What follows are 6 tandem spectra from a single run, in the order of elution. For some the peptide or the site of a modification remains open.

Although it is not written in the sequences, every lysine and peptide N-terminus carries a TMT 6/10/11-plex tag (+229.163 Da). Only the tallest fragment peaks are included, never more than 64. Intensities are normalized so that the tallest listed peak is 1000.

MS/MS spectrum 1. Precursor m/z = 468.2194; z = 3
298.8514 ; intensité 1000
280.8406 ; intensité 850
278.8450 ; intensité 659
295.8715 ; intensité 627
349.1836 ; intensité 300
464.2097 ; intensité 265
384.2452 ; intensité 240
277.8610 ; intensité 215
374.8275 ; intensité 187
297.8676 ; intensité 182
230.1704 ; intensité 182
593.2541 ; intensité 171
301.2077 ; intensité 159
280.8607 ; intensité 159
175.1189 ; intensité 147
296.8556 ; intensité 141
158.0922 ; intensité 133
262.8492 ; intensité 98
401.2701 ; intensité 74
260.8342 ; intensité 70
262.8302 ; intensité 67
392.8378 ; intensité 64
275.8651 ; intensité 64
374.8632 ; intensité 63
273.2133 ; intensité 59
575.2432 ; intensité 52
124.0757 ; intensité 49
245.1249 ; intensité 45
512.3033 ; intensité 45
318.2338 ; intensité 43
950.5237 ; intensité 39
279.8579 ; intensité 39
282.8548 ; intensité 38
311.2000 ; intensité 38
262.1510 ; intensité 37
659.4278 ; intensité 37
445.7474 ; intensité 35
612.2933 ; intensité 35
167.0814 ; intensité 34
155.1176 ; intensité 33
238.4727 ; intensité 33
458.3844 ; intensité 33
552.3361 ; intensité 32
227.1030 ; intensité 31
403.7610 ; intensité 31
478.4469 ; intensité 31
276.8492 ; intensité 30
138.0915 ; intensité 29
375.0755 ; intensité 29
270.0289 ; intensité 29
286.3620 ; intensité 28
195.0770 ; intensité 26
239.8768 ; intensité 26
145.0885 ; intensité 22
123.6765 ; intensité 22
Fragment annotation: 158.0922 -> y1-NH3 | 175.1189 -> y1 | 230.1704 -> whole tag | 245.1249 -> y2-NH3 | 262.1510 -> y2 | 273.2133 -> a1 | 301.2077 -> b1 | 349.1836 -> y3 | 384.2452 -> b2-H3PO4 | 464.2097 -> y4 | 512.3033 -> b3-H3PO4 | 575.2432 -> y5-H2O | 593.2541 -> y5
Best hit: AT(ph)QTVEDSSR - 0.75 or ATQT(ph)VEDSSR - 0.20
Too few site-determining ions to place the modification firmly.
Organism: Arabidopsis thaliana

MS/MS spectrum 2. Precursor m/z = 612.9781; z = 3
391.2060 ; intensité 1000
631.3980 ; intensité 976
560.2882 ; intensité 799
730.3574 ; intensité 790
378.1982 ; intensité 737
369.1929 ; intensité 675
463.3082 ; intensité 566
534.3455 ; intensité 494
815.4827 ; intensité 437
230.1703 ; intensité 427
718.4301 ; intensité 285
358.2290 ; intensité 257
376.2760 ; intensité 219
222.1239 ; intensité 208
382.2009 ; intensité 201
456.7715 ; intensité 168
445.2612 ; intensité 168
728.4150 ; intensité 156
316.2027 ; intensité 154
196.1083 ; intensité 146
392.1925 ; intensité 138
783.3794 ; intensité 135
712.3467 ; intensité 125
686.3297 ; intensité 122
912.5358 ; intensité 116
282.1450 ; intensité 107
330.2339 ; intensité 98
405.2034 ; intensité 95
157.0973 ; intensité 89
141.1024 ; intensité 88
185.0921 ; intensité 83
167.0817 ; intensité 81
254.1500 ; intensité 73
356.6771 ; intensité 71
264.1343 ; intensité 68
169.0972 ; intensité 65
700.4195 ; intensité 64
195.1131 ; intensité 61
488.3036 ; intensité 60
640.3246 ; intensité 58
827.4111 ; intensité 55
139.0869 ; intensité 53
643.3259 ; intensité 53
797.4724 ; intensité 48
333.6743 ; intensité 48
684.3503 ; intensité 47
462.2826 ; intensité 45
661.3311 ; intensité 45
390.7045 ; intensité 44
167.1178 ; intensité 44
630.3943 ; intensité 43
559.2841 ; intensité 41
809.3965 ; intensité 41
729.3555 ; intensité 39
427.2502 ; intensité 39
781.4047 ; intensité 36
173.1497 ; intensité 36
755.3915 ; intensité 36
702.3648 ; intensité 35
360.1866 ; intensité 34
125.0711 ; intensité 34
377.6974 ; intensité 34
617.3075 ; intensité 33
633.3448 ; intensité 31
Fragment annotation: 141.1024 -> internal-PA-CO | 157.0973 -> internal-PS-CO | 167.0817 -> internal-PS-H2O | 167.1178 -> internal-PP-CO | 169.0972 -> internal-PA | 185.0921 -> internal-PS | 195.1131 -> internal-PP | 230.1703 -> whole tag | 264.1343 -> internal-PPS-H2O | 282.1450 -> internal-PPS | 316.2027 -> y4²⁺ | 330.2339 -> a1 | 358.2290 -> b1 | 376.2760 -> y1 | 427.2502 -> b2-H2O | 445.2612 -> b2 | 456.7715 -> y7²⁺ | 463.3082 -> y2 | 534.3455 -> y3 | 560.2882 -> b3 | 631.3980 -> y4 | 633.3448 -> a4 | 643.3259 -> b4-H2O | 661.3311 -> b4 | 700.4195 -> y5-H2O | 718.4301 -> y5 | 730.3574 -> b5-H3PO4 | 797.4724 -> y6-H2O | 815.4827 -> y6 | 827.4111 -> b6-H3PO4 | 912.5358 -> y7
Best hit: QSDTS(ph)PPPSPASK - 0.95
Modified residues: phosphorylation on S5
Elemental formula: C70[13C]8H128N17[15N]2O29P
Bonds covered: 11 of 12

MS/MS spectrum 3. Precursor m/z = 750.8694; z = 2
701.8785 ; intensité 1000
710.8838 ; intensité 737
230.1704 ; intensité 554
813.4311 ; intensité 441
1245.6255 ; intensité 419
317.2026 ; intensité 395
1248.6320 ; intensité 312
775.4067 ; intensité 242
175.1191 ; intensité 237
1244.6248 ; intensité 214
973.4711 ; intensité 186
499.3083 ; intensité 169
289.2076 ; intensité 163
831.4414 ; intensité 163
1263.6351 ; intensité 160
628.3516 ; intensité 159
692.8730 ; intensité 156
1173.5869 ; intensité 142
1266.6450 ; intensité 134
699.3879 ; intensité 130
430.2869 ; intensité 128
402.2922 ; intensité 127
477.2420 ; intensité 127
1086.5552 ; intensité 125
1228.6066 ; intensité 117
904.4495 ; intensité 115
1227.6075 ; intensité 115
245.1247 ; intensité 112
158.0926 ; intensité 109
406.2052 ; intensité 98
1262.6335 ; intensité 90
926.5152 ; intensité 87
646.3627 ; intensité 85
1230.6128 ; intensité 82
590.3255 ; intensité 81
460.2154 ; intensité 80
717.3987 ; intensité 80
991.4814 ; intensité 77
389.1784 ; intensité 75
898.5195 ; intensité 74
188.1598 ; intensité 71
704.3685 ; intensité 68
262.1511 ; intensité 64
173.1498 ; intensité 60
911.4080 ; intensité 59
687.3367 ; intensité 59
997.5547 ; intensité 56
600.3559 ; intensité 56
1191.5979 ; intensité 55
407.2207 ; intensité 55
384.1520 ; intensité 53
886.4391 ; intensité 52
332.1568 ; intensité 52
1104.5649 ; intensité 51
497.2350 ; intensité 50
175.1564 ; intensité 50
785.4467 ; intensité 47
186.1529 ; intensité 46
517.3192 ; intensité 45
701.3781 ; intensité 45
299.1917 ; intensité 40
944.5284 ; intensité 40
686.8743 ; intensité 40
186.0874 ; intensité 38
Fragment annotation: 158.0926 -> y1-NH3 | 175.1191 -> y1 | 186.0874 -> internal-AN | 230.1704 -> whole tag | 245.1247 -> y2-NH3 | 262.1511 -> y2 | 289.2076 -> a1 | 317.2026 -> b1 | 332.1568 -> y3-NH3 | 389.1784 -> y4-NH3 | 402.2922 -> a2 | 406.2052 -> y4 | 430.2869 -> b2 | 460.2154 -> y5-NH3 | 477.2420 -> y5 | 499.3083 -> b3-H3PO4 | 590.3255 -> y6 | 628.3516 -> b4-H3PO4 | 687.3367 -> y7-NH3 | 699.3879 -> b5-H3PO4 | 701.8785 -> precursor-H3PO4²⁺ | 704.3685 -> y7 | 775.4067 -> y8 | 813.4311 -> b6-H3PO4 | 886.4391 -> y9-H2O | 904.4495 -> y9 | 911.4080 -> b6 | 926.5152 -> b7-H3PO4 | 973.4711 -> y10-H3PO4 | 997.5547 -> b8-H3PO4 | 1086.5552 -> y11-H3PO4
Best hit: SIS(ph)EANIAGSSR - 0.99
Modified residues: phosphorylation on S3
Elemental formula: C55[13C]4H103N17[15N]O25P
Bonds covered: 10 of 11

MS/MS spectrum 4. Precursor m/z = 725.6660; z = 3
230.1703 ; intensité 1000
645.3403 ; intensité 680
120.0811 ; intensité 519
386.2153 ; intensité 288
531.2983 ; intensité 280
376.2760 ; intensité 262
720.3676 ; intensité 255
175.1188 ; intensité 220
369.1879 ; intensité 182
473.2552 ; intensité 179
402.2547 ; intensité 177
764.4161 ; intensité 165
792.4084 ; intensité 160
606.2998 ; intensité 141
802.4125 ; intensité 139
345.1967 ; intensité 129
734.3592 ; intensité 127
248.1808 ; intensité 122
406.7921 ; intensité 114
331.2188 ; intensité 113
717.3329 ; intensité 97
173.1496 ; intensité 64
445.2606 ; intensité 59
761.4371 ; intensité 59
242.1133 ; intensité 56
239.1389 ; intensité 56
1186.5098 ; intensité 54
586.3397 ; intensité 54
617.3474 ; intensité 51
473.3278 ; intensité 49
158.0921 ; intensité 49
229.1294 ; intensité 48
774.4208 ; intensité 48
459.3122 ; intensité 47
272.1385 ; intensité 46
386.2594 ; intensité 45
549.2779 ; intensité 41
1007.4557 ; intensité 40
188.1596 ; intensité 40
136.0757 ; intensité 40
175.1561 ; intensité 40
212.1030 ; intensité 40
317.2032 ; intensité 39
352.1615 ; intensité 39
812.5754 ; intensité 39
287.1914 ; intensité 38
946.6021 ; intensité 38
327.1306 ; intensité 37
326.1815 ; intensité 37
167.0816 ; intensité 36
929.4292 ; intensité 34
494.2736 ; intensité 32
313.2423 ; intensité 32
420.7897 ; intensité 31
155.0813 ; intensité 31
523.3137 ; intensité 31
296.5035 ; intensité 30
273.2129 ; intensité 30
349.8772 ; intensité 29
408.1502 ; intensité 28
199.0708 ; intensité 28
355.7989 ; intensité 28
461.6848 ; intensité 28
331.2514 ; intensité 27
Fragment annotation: 120.0811 -> immonium F | 230.1703 -> whole tag | 317.2032 -> a1 | 345.1967 -> b1 | 376.2760 -> y1 | 445.2606 -> a2 | 459.3122 -> y2-CH4SO | 473.2552 -> b2 | 523.3137 -> y2 | 586.3397 -> b3 | 774.4208 -> a5 | 802.4125 -> b5
Best hit: DQLSESM(ox)SFSS(ph)QM(ox)K - 0.35 or DQLSESM(ox)SFS(ph)SQM(ox)K - 0.30 or DQLSESM(ox)S(ph)FSSQM(ox)K - 0.15 or DQLSES(ph)M(ox)SFSSQM(ox)K - 0.10
Too few site-determining ions to place the modification firmly.

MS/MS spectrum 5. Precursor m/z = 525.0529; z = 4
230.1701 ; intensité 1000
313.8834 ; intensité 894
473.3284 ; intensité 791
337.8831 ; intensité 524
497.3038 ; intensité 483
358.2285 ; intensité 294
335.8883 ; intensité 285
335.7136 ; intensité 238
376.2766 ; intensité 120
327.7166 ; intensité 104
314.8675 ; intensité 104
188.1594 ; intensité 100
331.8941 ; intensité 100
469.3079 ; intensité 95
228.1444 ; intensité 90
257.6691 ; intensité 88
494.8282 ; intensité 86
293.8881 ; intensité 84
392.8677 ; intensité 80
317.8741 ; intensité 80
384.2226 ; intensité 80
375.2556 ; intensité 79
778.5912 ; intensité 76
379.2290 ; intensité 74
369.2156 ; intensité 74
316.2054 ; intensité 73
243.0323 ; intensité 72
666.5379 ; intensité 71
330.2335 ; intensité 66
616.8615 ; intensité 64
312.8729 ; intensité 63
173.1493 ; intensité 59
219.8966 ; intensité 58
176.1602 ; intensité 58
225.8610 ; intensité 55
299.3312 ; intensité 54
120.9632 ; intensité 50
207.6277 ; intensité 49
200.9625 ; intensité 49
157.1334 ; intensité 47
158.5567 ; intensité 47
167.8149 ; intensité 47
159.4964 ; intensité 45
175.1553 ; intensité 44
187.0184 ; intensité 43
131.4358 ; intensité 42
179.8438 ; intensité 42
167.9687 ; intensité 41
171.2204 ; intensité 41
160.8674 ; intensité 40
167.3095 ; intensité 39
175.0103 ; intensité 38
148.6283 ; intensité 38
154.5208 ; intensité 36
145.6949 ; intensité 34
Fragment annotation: 230.1701 -> whole tag | 257.6691 -> b2²⁺ | 330.2335 -> a1 | 358.2285 -> b1 | 376.2766 -> y1 | 384.2226 -> b5-H3PO4²⁺ | 473.3284 -> y2 | 494.8282 -> y5²⁺ | 497.3038 -> b2-NH3
Best hit: QRPSS(ph)PFASKPK - 0.75 or QRPS(ph)SPFASKPK - 0.25
Too few site-determining ions to place the modification firmly.

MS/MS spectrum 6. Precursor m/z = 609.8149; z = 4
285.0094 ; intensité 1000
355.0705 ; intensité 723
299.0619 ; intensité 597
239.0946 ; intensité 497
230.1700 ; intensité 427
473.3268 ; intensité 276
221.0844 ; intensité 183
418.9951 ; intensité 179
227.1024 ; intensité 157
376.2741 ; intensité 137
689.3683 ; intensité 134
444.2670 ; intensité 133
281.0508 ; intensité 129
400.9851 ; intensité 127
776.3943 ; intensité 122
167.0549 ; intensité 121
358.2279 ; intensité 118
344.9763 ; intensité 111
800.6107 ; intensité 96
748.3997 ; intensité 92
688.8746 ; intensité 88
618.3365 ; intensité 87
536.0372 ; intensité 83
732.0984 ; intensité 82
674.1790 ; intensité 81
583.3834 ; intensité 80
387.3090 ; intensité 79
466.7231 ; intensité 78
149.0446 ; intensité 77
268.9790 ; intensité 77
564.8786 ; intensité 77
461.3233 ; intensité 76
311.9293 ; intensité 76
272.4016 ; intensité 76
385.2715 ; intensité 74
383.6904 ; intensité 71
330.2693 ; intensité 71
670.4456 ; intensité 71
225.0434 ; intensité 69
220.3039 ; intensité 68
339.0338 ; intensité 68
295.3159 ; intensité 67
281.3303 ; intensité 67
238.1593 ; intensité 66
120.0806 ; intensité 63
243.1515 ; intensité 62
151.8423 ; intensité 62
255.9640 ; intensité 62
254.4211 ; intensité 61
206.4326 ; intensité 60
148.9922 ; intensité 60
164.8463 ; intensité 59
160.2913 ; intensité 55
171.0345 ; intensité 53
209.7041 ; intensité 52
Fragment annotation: 230.1700 -> whole tag | 376.2741 -> y1 | 444.2670 -> b2 | 473.3268 -> y2 | 618.3365 -> b4 | 689.3683 -> b5 | 748.3997 -> a6 | 776.3943 -> b6
Best hit: VDSSASPEVVSDLPPSS(ph)PK - 0.55 or VDSSASPEVVSDLPPS(ph)SPK - 0.15 or VDSSASPEVVS(ph)DLPPSSPK - 0.15 or VDSSAS(ph)PEVVSDLPPSSPK - 0.10
Too few site-determining ions to place the modification firmly.

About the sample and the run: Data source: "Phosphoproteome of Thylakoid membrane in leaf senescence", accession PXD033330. The material is from Arabidopsis thaliana. Recorded for this sample: material: leaf thylakoid membrane; extract: phosphopeptides (Fe3+-NTA IMAC enrichment); fraction: 03. Cleaved with trypsin. Measurements were performed with Q Exactive as the instrument.